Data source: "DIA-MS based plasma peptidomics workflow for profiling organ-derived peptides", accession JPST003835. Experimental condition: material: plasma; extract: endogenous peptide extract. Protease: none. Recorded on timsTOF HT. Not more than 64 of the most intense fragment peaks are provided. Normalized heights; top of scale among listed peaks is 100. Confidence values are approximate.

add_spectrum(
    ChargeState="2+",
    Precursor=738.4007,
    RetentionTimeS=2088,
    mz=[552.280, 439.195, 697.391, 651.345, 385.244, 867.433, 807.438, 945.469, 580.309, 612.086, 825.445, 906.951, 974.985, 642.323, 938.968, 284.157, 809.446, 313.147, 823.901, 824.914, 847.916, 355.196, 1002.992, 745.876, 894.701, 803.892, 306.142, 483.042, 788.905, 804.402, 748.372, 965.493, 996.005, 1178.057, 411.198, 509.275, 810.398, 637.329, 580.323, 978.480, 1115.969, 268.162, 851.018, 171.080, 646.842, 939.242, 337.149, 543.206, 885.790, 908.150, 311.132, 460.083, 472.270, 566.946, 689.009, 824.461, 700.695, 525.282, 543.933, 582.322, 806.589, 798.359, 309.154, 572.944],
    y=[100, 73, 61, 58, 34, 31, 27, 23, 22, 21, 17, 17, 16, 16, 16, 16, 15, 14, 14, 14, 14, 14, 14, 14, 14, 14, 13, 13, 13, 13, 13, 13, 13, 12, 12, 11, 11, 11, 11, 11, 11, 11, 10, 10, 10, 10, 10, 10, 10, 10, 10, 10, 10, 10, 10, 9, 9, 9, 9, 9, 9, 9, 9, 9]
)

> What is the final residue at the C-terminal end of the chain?
Valine, symbol V.

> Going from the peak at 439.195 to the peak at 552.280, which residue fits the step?
The step is 113.085; leucine or isoleucine (L/I) has residue mass 113.084 and matches it.

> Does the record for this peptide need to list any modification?
Modified: yes (cyclisation to pyroglutamate on the N-terminus).

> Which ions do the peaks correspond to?
385.244,y_4
472.270,y_5
697.391,y_7
825.445,y_8
311.132,b_3
439.195,b_4
552.280,b_5
651.345,b_6
582.322,y_6-H2O
807.438,y_8-H2O
411.198,a_4
313.147,int(PQS)
355.196,int(SPVA)
509.275,int(PQSPV)
580.309,int(PQSPVA)

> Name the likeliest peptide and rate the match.
(pyro)-QAQQIVQPQSPVAV (99%)

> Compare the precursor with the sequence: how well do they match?
The calculated value is m/z 738.3963, and the resulting error is +6.0 ppm.

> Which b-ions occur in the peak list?
b3, b4, b5 and b6.

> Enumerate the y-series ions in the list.
y4, y5, y7 and y8.